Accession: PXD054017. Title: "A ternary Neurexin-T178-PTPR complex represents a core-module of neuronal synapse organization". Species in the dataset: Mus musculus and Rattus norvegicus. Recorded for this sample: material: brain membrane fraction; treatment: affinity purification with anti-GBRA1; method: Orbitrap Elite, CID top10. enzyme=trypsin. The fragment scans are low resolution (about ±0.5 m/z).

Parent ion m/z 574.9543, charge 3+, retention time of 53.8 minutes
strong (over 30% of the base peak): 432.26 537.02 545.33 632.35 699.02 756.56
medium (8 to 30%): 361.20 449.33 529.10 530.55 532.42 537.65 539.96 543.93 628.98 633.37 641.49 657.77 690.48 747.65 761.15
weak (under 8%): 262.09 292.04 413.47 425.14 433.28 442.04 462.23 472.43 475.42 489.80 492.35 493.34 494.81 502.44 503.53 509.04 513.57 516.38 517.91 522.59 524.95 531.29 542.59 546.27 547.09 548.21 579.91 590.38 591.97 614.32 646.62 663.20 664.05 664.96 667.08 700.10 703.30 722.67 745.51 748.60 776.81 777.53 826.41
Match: NPDDFKTC[Carbamidomethyl]ISLAVSR
Confidence: firm, 99%
Also possible: -
Chemical formula: C73H119N21O25S
Calculated monoisotopic mass: 1721.8407 Da
Explained intensity: 53%
Bond coverage: 10 of 14
Observed mass: 1721.841 Da
Residues the ladder does not order: F5-C8, S14-R15
Fragment assignments: y14^3 537.02; y6 632.35; y4 432.26; y12^2 699.02; y13^2 756.56; y5 545.33; y11^2 641.49; y3 361.20; y6 iso1 633.37; y4 iso1 433.28; y7 745.51; b4 442.04; y2 262.09